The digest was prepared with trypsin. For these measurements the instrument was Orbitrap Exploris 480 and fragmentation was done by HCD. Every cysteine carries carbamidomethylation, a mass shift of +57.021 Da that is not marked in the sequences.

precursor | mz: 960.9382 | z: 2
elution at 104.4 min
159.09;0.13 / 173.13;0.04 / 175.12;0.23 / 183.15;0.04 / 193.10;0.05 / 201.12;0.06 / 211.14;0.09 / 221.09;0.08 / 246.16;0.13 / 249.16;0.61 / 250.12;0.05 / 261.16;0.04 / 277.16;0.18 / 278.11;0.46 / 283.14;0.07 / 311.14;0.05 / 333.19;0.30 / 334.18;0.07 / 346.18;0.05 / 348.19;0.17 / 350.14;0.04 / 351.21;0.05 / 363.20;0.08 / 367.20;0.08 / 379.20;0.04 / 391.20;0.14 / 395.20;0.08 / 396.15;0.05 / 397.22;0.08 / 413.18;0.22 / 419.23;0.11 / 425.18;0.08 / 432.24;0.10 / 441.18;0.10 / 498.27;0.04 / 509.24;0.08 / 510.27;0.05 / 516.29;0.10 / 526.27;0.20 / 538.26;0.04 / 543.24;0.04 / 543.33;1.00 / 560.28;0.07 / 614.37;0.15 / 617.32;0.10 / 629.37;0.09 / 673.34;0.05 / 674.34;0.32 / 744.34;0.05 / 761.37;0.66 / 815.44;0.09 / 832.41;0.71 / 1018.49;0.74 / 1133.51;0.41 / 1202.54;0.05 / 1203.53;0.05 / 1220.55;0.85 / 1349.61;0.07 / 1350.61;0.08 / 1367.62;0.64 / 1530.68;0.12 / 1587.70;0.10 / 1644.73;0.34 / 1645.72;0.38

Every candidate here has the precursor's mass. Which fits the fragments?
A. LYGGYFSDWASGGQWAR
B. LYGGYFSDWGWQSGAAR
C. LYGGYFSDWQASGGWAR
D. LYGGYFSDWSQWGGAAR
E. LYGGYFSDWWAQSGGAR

Chosen: A (LYGGYFSDWASGGQWAR).

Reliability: 0.99
Fragment annotation:
* 1220.55 = y11
* 1018.49 = y9
* 832.41 = y8
* 761.37 = y7
* 1367.62 = y12
* 249.16 = a2
* 278.11 = internal-YGG
* 1133.51 = y10
* 1644.73 = y15
* 674.34 = y6
* 175.12 = y1
* 277.16 = b2
* 391.20 = b4
* 159.09 = imm W
* 246.16 = y2
* 1530.68 = y13
* 441.18 = internal-YGGY
* 1587.70 = y14
* 432.24 = y3
* 617.32 = y5
* 363.20 = a4
* 221.09 = internal-YG
* 425.18 = internal-GGYF
* 1350.61 = y12-H2O iso1
* 1349.61 = y12-H2O
* 334.18 = b3
* 283.14 = internal-YF-CO
* 1203.53 = y11-NH3
* 1202.54 = y11-H2O
* 311.14 = internal-YF
* 744.34 = y7-NH3
* 193.10 = internal-YG-CO
* 350.14 = internal-FSD